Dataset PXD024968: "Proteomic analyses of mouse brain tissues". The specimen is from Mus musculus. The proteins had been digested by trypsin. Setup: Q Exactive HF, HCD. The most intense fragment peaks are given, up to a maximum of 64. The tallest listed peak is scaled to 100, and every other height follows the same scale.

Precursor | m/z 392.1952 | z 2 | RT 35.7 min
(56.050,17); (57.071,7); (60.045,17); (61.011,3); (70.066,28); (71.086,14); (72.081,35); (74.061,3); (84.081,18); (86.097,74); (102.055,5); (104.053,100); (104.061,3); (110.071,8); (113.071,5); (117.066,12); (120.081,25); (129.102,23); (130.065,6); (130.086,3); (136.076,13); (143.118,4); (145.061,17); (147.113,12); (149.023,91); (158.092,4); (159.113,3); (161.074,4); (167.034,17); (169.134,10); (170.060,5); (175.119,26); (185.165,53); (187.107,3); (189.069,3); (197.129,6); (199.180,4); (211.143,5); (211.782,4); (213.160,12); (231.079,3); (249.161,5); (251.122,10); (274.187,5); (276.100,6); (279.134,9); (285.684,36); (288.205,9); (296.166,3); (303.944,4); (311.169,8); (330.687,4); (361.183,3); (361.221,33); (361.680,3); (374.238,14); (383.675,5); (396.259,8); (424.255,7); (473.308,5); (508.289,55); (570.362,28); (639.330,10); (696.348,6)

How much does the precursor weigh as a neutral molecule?
Result 782.376 Da; calc: (m/z − 1.00728) × 2.

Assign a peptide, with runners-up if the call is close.
SGMFSVR - 0.99

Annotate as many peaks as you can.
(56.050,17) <?>; (57.071,7) <?>; (60.045,17) <a1>; (61.011,3) <?>; (70.066,28) <?>; (71.086,14) <?>; (72.081,35) <Imm-V>; (74.061,3) <?>; (84.081,18) <?>; (86.097,74) <?>; (102.055,5) <?>; (104.053,100) <Imm-M>; (104.061,3) <?>; (110.071,8) <?>; (113.071,5) <?>; (117.066,12) <a2>; (120.081,25) <Imm-F>; (129.102,23) <?>; (130.065,6) <?>; (130.086,3) <?>; (136.076,13) <?>; (143.118,4) <?>; (145.061,17) <b2>; (147.113,12) <?>; (149.023,91) <?>; (158.092,4) <y1-NH3>; (159.113,3) <?>; (161.074,4) <?>; (167.034,17) <?>; (169.134,10) <?>; (170.060,5) <?>; (175.119,26) <y1>; (185.165,53) <?>; (187.107,3) <?>; (189.069,3) <?>; (197.129,6) <?>; (199.180,4) <?>; (211.143,5) <?>; (211.782,4) <?>; (213.160,12) <?>; (231.079,3) <?>; (249.161,5) <?>; (251.122,10) <?>; (274.187,5) <y2>; (276.100,6) <b3>; (279.134,9) <?>; (285.684,36) <?>; (288.205,9) <?>; (296.166,3) <?>; (303.944,4) <?>; (311.169,8) <?>; (330.687,4) <?>; (361.183,3) <?>; (361.221,33) <y3>; (361.680,3) <?>; (374.238,14) <?>; (383.675,5) <?>; (396.259,8) <?>; (424.255,7) <?>; (473.308,5) <?>; (508.289,55) <y4>; (570.362,28) <?>; (639.330,10) <y5>; (696.348,6) <y6>

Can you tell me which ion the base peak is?
For m/z 104.053, the assignment is Imm-M: the immonium ion of methionine.

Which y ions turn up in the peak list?
y1, y2, y3, y4, y5 and y6.

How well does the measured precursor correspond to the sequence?
Compared with the calculated m/z (392.1945), the error amounts to +1.7 ppm.

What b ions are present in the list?
b2 and b3.